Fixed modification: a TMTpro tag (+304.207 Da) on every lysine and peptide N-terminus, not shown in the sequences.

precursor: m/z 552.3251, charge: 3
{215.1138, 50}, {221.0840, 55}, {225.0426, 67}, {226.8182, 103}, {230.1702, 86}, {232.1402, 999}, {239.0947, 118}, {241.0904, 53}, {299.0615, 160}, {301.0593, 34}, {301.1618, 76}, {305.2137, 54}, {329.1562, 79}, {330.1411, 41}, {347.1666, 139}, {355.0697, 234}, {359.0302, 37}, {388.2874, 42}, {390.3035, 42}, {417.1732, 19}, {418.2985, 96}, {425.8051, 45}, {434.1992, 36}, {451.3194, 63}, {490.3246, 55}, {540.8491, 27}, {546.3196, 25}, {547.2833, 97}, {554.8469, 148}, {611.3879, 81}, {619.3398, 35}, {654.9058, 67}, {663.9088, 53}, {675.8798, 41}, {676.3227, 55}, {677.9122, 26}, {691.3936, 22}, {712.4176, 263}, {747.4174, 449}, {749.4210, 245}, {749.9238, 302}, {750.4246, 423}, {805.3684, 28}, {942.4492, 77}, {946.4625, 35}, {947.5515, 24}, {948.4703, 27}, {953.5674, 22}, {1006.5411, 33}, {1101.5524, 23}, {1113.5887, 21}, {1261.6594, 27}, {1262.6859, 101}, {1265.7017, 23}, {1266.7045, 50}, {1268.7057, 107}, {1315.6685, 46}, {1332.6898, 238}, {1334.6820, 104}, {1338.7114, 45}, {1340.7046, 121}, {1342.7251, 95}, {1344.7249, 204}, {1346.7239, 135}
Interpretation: IKEELSN[Deamidated]GR (99%)
Mods: deamidation on N7 | Calculated monoisotopic mass: 1653.9547 Da | Explained intensity: 37% | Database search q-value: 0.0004 | Precursor neutral mass: 1653.953 Da | Order not fixed by the main ion series: G8-R9
Fragment matches: 215.1138 is y2-NH3+, 232.1402 is y2+, 305.2137 is tag ion, 329.1562 is y3-H2O+, 330.1411 is y3-NH3+, 347.1666 is y3+, 390.3035 is a1+, 417.1732 is y4-NH3+, 418.2985 is b1+, 425.8051 is b2++, 434.1992 is y4+, 490.3246 is b3++, 546.3196 is parent-H2O+++, 547.2833 is y5+, 554.8469 is b4++, 611.3879 is b5++, 619.3398 is y8++, 654.9058 is b6++, 676.3227 is y6+, 691.3936 is internal KEE, 712.4176 is b7++, 805.3684 is y7+

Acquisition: Enzyme used for proteolysis: trypsin. Measured on Orbitrap Fusion Lumos.